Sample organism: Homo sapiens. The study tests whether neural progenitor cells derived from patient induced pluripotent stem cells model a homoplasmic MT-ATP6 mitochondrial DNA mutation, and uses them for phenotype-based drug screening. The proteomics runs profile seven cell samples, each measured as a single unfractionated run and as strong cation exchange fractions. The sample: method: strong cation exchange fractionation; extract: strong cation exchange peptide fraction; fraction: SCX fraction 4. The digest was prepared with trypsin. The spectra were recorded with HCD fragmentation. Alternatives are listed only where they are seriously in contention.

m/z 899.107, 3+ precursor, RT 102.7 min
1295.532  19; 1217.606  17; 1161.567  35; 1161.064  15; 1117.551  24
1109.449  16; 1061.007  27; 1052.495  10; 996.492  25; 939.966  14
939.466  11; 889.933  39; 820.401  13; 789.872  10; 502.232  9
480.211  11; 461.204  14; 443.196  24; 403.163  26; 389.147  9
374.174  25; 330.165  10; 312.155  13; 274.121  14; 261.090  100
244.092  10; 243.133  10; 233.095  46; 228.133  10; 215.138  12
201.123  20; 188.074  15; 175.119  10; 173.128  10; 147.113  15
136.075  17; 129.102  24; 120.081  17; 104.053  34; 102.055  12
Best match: MELSLENVTVEGNAC(cam)KVTESNLEK via the M+1 peak
Confidence: 90%
Formula: C111H188N30O43S2
Explained intensity: 79%
Bond coverage: 10 of 23
From protein: Telomere-associated protein RIF1 (RIF1, Q5UIP0)
Location: 1890-1913
Species: Homo sapiens
Observed mass: 2694.299 Da (M+1 peak)
Marked peaks:
1295.532  19 <unknown>; 1217.606  17 <y22^2>; 1161.567  35 <y21^2 iso1>; 1161.064  15 <y21^2>; 1117.551  24 <y20^2>
1109.449  16 <unknown>; 1061.007  27 <y19^2>; 1052.495  10 <y19-NH3^2>; 996.492  25 <y18^2>; 939.966  14 <y17^2 iso1>
939.466  11 <y17^2>; 889.933  39 <y16^2>; 820.401  13 <y7>; 789.872  10 <y14^2>; 502.232  9 <unknown>
480.211  11 <unknown>; 461.204  14 <b4>; 443.196  24 <b4-H2O>; 403.163  26 <unknown>; 389.147  9 <unknown>
374.174  25 <b3>; 330.165  10 <internal ELS>; 312.155  13 <internal ELS-H2O>; 274.121  14 <unknown>; 261.090  100 <b2>
244.092  10 <internal EN>; 243.133  10 <internal EL>; 233.095  46 <a2>; 228.133  10 <internal NL>; 215.138  12 <internal EL-CO>
201.123  20 <internal LS>; 188.074  15 <unknown>; 175.119  10 <unknown>; 173.128  10 <internal LS-CO>; 147.113  15 <y1>
136.075  17 <unknown>; 129.102  24 <y1-H2O>; 120.081  17 <unknown>; 104.053  34 <imm M>; 102.055  12 <imm E>